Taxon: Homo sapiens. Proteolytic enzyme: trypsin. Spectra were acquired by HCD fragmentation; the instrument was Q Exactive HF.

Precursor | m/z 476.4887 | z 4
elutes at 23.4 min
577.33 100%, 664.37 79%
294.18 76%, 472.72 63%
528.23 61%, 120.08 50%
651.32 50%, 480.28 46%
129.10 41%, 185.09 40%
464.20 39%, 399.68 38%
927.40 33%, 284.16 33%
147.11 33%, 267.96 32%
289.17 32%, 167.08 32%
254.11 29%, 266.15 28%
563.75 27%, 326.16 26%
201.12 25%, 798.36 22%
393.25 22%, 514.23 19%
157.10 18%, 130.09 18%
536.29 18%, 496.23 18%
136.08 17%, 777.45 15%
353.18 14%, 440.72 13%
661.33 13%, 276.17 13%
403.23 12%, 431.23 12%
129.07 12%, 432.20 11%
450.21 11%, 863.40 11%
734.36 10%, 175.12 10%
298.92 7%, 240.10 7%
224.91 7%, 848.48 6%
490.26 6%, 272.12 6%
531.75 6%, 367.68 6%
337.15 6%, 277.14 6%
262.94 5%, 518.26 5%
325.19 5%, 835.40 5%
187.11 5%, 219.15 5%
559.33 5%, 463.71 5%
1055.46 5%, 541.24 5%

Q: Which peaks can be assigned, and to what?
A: [(147.11, "y1"), (294.18, "y2"), (393.25, "y3"), (480.28, "y4"), (577.33, "y5"), (289.17, "y5(2+)"), (664.37, "y6"), (777.45, "y7"), (848.48, "y8"), (536.29, "b4"), (651.32, "b5"), (326.16, "b5(2+)"), (798.36, "b6"), (399.68, "b6(2+)"), (927.40, "b7"), (464.20, "b7(2+)"), (1055.46, "b8"), (528.23, "b8(2+)"), (563.75, "b9(2+)"), (129.10, "y1-H2O"), (130.09, "y1-NH3"), (276.17, "y2-H2O"), (277.14, "b2-NH3"), (734.36, "b6-CH4SO"), (863.40, "b7-CH4SO"), (157.10, "internal SP-CO"), (167.08, "internal SP-H2O"), (185.09, "internal SP"), (187.11, "internal SV"), (201.12, "internal LS"), (254.11, "internal SPS-H2O"), (266.15, "internal PSV-H2O"), (272.12, "internal SPS"), (284.16, "internal PSV"), (431.23, "internal PSVF"), (120.08, "F immonium")]

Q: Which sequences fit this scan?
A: HRLEDM(ox)EQALSPSVFK (prob. 99%)

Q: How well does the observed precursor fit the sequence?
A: Theoretical m/z = 476.4899, thus error = -2.5 ppm.